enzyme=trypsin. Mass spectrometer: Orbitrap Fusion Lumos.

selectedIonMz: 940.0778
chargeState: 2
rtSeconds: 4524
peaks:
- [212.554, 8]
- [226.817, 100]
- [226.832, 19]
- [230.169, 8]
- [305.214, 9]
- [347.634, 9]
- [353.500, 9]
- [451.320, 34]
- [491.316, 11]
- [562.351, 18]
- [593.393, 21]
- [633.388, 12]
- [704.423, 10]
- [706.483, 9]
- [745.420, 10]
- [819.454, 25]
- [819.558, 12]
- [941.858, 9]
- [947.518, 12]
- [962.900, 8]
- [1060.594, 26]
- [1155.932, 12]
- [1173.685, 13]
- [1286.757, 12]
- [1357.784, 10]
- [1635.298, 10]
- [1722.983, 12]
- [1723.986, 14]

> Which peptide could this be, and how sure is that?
{"(tmtpro)-SVAAADQIIIAAK(tmtpro)": "high"}

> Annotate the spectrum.
- 305.214: tag ion
- 451.320: y1
- 491.316: b2
- 562.351: b3
- 593.393: y3
- 633.388: b4
- 704.423: b5
- 706.483: y4
- 819.454: b6
- 819.558: y5
- 947.518: b7
- 1060.594: b8
- 1173.685: b9
- 1286.757: b10
- 1357.784: b11

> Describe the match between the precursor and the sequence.
From the calculated m/z, 940.0790, an error of -1.3 ppm follows.

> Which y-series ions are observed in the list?
y1, y3, y4 and y5.